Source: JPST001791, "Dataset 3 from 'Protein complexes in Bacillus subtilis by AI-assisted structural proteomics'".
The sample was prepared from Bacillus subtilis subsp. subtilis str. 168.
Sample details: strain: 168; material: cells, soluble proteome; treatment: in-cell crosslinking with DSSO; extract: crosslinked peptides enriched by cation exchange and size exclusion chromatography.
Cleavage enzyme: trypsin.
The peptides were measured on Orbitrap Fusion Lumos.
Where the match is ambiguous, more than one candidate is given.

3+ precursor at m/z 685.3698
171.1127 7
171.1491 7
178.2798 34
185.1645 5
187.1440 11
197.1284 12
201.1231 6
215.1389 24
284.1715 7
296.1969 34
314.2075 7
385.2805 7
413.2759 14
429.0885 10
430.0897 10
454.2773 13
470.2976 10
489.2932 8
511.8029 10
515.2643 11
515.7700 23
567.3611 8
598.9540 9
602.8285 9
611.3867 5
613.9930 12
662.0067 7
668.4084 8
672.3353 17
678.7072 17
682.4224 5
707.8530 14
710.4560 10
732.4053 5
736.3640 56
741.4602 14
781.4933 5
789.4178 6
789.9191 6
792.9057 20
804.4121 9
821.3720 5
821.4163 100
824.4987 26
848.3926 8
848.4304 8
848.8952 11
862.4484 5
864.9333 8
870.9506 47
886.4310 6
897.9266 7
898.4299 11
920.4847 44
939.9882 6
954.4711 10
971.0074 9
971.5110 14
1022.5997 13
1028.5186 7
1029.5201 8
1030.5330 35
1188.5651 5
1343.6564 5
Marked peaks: internal-GL 171.1127, a2 187.1440, b2-H2O 197.1284, internal-TV 201.1231, b2 215.1389, y2 284.1715, b3-H2O 296.1969, b3 314.2075, a4 385.2805, b4 413.2759, y4 454.2773, b5 470.2976, y5 567.3611, y18³⁺ 613.9930, y6 668.4084, y12²⁺ 672.3353, y13²⁺ 707.8530, y14²⁺ 736.3640, y7 781.4933, y16-CH4SO²⁺ 789.4178, y16-CH4SO²⁺ 13C 789.9191, y15²⁺ 792.9057, y16²⁺ 821.4163, y17²⁺ 870.9506, y18²⁺ 920.4847, y19²⁺ 971.0074, y19²⁺ 13C 971.5110, b11 1030.5330, y12 1343.6564
Likeliest peptide: ITVVGLGAGDM[Oxidation]DQLTIGIHK
Est. probability: 0.99
PTMs: oxidation on M11
Monoisotopic mass: 2053.0878 Da
Error: -0.1 ppm
Intensity explained: 61%
Backbone bonds with an ion: 14 of 19
Species: Bacillus subtilis
Neutral mass: 2053.088 Da